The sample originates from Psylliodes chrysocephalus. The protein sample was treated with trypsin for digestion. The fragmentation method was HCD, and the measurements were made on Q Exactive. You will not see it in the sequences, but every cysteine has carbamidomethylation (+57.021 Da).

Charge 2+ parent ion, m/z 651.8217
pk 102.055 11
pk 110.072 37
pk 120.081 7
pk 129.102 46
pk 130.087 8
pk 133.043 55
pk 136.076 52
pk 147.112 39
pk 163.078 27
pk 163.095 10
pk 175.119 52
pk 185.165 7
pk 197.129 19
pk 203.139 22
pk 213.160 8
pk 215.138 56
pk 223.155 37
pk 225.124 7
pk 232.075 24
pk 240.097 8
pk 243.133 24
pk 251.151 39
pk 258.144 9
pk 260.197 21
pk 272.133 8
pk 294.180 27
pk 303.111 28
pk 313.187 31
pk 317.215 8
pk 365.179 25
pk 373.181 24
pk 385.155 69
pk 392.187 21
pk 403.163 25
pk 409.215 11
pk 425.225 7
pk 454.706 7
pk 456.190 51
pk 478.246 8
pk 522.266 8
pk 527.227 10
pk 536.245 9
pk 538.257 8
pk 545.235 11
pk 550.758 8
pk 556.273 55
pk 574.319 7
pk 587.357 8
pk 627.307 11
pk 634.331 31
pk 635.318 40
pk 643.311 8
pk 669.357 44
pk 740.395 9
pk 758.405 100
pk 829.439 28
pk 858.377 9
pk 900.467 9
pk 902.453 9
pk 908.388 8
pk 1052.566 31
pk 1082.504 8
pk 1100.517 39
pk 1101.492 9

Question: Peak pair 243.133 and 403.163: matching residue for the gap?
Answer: Gap 160.030: cysteine (C) with carbamidomethylation, residue mass 160.031.

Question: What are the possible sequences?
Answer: ELCAAPSKNEIA (99%)

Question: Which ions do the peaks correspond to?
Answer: 203.14 = y2, 574.32 = y5, 758.41 = y7, 829.44 = y8, 900.47 = y9, 243.13 = b2, 403.16 = b3, 545.24 = b5, 1100.52 = b10, 550.76 = b10²⁺, 740.40 = y7-H2O, 225.12 = b2-H2O, 385.16 = b3-H2O, 456.19 = b4-H2O, 527.23 = b5-H2O, 1082.50 = b10-H2O, 102.06 = a1, 215.14 = a2, 643.31 = prec-NH3²⁺, 303.11 = internal CAA, 313.19 = internal PSK, 556.27 = internal PSKNE, 669.36 = internal PSKNEI, 133.04 = imm(C(cam))

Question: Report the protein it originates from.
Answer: Uncharacterized protein (PSYICH_LOCUS2394, A0A9P0CLK4), residues 233 to 244.